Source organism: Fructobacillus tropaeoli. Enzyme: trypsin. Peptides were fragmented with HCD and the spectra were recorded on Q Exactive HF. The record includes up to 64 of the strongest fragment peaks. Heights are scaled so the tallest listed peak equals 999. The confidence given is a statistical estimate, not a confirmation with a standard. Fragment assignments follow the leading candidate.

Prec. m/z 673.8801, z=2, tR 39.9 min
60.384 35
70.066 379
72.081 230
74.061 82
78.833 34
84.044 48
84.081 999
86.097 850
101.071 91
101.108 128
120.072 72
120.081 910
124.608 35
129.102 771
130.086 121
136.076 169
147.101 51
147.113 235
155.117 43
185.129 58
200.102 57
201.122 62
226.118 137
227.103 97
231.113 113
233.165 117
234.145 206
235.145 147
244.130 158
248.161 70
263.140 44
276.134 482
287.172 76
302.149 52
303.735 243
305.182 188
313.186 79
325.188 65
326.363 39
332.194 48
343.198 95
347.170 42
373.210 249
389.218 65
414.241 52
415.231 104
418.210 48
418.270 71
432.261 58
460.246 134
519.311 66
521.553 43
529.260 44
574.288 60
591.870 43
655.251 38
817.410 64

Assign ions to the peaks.
72.081 [imm V], 74.061 [imm T], 84.081 [imm K-NH3], 86.097 [imm L/I], 101.108 [a1], 129.102 [y1-H2O], 130.086 [y1-NH3], 147.113 [y1], 226.118 [b2-H2O], 227.103 [b2-NH3], 234.145 [y2], 244.130 [b2], 287.172 [y3-H2O], 305.182 [y3], 325.188 [b3-H2O], 343.198 [b3], 418.270 [y4], 519.311 [y5], 529.260 [b5]

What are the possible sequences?
KDVADLSVTIASK
Confidence: 99%
Likely also present: GAFLAAGSVNSPEK [z=2] - 276.134 [b3], 373.210 [y3], 389.218 [b4], 817.410 [y8]